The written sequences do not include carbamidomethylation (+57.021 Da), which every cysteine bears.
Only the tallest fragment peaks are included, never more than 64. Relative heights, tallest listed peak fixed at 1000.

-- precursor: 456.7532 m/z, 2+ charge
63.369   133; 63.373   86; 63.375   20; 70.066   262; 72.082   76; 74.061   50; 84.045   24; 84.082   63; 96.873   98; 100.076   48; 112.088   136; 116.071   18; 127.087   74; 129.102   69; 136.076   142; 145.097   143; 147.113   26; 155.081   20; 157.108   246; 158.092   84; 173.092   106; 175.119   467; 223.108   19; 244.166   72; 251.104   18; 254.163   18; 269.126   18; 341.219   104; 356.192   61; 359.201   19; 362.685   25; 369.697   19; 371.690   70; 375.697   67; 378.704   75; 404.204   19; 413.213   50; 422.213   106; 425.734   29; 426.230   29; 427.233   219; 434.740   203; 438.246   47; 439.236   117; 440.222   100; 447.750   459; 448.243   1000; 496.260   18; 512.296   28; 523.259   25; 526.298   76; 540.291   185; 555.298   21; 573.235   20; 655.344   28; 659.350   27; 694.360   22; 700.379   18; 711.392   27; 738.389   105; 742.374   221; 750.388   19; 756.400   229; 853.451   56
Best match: RPGTGAPTR (good, 85%) / something else (speculative, 15%)
Theoretical neutral mass: 911.4937 Da | Share of listed intensity explained: 58% | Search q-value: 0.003 | Residues whose order the peaks leave open: G3-A6, P7-T8
Interpreted peaks: [(175.119, "y1+"), (659.350, "y7+"), (756.400, "y8+"), (378.704, "y8++"), (254.163, "b2+"), (540.291, "b6+"), (738.389, "b8+"), (369.697, "b8++"), (157.108, "y1-H2O+"), (158.092, "y1-NH3+"), (356.192, "y3-NH3+"), (427.233, "y4-NH3+"), (523.259, "b6-NH3+"), (512.296, "a6+"), (447.750, "precursor-H2O++"), (448.243, "precursor-NH3++"), (127.087, "PG-CO internal"), (155.081, "PG internal"), (70.066, "P immonium"), (74.061, "T immonium"), (112.088, "R-NH3 immonium")]

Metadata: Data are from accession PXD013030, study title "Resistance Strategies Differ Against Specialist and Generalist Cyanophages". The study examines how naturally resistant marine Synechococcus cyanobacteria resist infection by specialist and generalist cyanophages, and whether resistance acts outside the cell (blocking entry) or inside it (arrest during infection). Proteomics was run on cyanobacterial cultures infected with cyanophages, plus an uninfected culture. Recorded for this sample: organism: Synechococcus; treatment: cyanophage infection. Cleaved with trypsin. MS/MS on Q Exactive, fragmentation by HCD.